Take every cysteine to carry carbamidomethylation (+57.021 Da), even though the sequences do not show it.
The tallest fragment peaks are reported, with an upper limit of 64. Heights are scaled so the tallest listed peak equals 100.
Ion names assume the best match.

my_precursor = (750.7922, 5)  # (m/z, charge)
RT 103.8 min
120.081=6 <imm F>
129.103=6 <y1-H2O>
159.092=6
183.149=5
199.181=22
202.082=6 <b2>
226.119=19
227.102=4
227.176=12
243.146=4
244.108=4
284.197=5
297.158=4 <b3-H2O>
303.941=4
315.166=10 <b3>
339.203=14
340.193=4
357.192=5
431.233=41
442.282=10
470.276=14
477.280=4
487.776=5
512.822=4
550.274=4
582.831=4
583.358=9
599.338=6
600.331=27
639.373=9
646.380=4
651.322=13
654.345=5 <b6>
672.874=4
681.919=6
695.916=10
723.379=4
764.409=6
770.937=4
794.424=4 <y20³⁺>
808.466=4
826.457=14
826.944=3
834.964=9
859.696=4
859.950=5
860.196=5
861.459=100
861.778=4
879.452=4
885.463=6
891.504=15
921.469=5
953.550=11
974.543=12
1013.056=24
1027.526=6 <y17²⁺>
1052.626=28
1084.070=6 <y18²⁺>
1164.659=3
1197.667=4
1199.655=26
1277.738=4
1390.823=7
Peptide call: NSLPELSQVEANSTLLNVHIVFEGEKEFHQNVK
Match probability: 60%
Could also be: other 40%
Observed mass: 3748.925 Da
Further peaks fit a co-eluting peptide: LLGWIQNKVPQLPITNFNR (3+, m/z 751.10): 227.176 = b2 | 284.197 = b3 | 470.276 = b4 | 550.274 = y4 | 583.358 = b5 | 651.322 = y5 | 764.409 = y6 | 861.459 = y7 | 953.550 = b8 | 974.543 = y8 | 1052.626 = b9 | 1199.655 = y10 | 1277.738 = b11 | 1390.823 = b12

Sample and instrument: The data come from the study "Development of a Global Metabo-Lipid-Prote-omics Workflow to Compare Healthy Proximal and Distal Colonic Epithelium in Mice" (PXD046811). The sample analysed here came from Mus musculus. The sample: genotype: wild type; health: healthy. Proteins were cut into peptides with trypsin. Note that the data were acquired on Q Exactive HF-X with HCD fragmentation.